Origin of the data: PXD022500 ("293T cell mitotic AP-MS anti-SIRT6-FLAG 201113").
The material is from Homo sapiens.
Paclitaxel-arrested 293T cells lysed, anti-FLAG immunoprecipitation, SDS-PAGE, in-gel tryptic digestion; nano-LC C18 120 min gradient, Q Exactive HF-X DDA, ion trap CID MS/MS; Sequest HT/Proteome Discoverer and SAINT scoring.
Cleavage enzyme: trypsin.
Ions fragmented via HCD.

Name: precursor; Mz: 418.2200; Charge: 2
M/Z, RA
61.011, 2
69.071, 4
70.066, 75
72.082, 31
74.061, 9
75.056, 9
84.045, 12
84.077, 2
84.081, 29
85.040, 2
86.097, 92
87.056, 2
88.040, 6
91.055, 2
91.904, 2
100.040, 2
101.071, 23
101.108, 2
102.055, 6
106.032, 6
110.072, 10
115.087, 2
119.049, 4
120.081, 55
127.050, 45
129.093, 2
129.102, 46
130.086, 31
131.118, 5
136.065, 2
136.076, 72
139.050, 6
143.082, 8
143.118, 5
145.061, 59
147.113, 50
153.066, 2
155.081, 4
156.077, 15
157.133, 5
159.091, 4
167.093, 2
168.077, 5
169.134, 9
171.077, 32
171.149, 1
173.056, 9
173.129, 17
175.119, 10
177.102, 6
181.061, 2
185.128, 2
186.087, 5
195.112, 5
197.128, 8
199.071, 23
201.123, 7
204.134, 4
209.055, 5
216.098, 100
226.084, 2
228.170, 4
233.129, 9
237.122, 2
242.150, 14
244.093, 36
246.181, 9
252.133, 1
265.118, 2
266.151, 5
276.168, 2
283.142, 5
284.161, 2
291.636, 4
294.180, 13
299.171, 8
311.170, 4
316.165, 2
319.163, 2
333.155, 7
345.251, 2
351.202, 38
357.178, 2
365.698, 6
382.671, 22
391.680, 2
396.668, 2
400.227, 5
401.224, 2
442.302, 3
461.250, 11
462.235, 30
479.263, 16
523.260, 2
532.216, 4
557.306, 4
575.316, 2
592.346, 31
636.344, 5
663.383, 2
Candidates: {"[Carbamidomethyl]-DALQGFK": 0.80, "D[Carbamidomethyl]ALQGFK": 0.10}
Positional isomers that this scan does not fully resolve.
Peak labels (top candidate):
| m/z | ion |
|---|---|
| 84.05 | immonium Q-NH3 |
| 84.08 | immonium K-NH3 |
| 86.10 | immonium L/I |
| 88.04 | immonium D |
| 101.07 | immonium Q |
| 101.11 | immonium K |
| 120.08 | immonium F |
| 129.10 | y1-H2O |
| 130.09 | y1-NH3 |
| 145.06 | a1 |
| 147.11 | y1 |
| 157.13 | int AL-CO |
| 173.06 | b1 |
| 185.13 | int AL |
| 186.09 | int QG |
| 216.10 | a2 |
| 226.08 | b2-H2O |
| 242.15 | int LQ |
| 244.09 | b2 |
| 276.17 | y2-H2O |
| 294.18 | y2 |
| 299.17 | int LQG |
| 333.16 | int QGF |
| 351.20 | y3 |
| 357.18 | b3 |
| 461.25 | y4-H2O |
| 462.24 | y4-NH3 |
| 479.26 | y4 |
| 575.32 | y5-NH3 |
| 592.35 | y5 |
| 663.38 | y6 |